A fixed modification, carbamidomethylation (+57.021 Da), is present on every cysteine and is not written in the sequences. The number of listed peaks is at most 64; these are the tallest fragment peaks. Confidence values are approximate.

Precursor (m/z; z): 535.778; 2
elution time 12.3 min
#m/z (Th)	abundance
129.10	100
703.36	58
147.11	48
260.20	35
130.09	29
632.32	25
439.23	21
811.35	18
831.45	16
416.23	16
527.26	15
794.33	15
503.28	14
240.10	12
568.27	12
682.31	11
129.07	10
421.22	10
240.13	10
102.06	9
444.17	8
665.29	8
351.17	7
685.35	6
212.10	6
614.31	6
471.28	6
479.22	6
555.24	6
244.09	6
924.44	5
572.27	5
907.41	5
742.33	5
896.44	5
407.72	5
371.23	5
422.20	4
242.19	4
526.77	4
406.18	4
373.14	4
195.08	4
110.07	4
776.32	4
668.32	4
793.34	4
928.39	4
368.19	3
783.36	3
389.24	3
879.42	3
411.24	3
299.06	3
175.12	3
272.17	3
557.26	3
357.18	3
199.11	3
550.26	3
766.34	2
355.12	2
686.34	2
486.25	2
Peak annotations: immonium E 102.06, y1-H2O 129.10, y1-NH3 130.09, y1 147.11, a2 212.10, b2 240.10, y2-H2O 242.19, internal EN 244.09, y2 260.20, b3-NH3 351.17, internal ENE-H2O 355.12, internal NEL 357.18, b3 368.19, y3-H2O 371.23, internal ENE 373.14, y3 389.24, b7(2+) 406.18, y7-NH3(2+) 407.72, a4 411.24, y7(2+) 416.23, b4-H2O 421.22, b4-NH3 422.20, b4 439.23, internal AENE 444.17, y4-NH3 486.25, y4 503.28, prec-H2O(2+) 526.77, prec-NH3(2+) 527.26, b5-H2O 550.26, b5 568.27, y5-H2O 614.31, y5 632.32, b6-NH3 665.29, b6 682.31, y6-H2O 685.35, y6-NH3 686.34, y6 703.36, a7 783.36, b7-H2O 793.34, b7-NH3 794.33, b7 811.35, y7 831.45, a8 896.44, b8-NH3 907.41, b8 924.44
Possible peptides:
  [Gln->pyro-Glu]-QQKAENELK (confidence 0.99)
Mods: cyclisation to pyroglutamate on the N-terminus
Molecular formula: C45H75N13O17
Monoisotopic mass: 1069.5404 Da
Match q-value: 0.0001
Protein: Myosin-11 (MYH11, P35749)
Protein positions: 868-876
Observed mass: 1069.541 Da
Stretches of unproven order: Q1-Q2

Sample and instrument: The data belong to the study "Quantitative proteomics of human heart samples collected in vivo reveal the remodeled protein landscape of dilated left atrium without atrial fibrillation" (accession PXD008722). This sample is of Homo sapiens origin. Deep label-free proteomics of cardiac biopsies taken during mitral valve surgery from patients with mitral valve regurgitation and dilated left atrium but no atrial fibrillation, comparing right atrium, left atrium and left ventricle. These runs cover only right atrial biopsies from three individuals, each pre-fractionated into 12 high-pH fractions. The sample: material: right atrium biopsy; clinical group: mitral valve regurgitation; fraction: 2. Peptides were generated by digestion with trypsin. The mass spectrometer used was Q Exactive, with HCD as the fragmentation method.